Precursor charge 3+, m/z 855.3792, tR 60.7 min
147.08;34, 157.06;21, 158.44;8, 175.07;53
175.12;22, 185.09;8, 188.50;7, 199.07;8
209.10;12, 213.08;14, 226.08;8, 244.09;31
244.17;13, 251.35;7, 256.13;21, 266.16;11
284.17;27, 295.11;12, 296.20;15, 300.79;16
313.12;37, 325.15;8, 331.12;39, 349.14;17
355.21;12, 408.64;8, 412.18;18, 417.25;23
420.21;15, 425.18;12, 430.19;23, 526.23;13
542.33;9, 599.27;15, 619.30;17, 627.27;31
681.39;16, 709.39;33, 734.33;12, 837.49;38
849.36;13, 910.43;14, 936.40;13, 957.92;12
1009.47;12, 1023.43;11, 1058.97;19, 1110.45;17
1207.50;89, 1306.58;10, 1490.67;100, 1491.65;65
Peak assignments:
y1: 175.12
y3: 417.25
y5: 619.30
y6: 734.33
y7: 849.36
y7++: 425.18
y8: 936.40
y9: 1023.43
y10: 1110.45
y11: 1207.50
y12: 1306.58
y14: 1490.67
y18++: 957.92
y20++: 1058.97
b2: 175.07
b4: 349.14
b2-H2O: 157.06
b3-H2O: 244.09
b4-H2O: 331.12
b5-H2O: 430.19
a2: 147.08
PS internal: 185.09
AH internal: 209.10
Possible identities:
1. SSSSVTTSEAHPSVPSSSDDSDLER (99%)
Elemental formula: C101H162N30O48
Calculated monoisotopic mass: 2563.1158 Da
Error: -0.0 ppm
Cleavages seen: 15 of 24
Residues whose order the peaks leave open: S8-H11, P12-S13, S21-D22, L23-E24

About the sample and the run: Sample source (organism): Rattus norvegicus. Experimental condition: strain: Sprague-Dawley; material: liver; treatment: disulfiram; dose: 100 mg/kg body weight; medium: standard diet; time: 12 weeks. Digestion of the proteins employed trypsin. MS instrument: Q Exactive | fragmentation: HCD.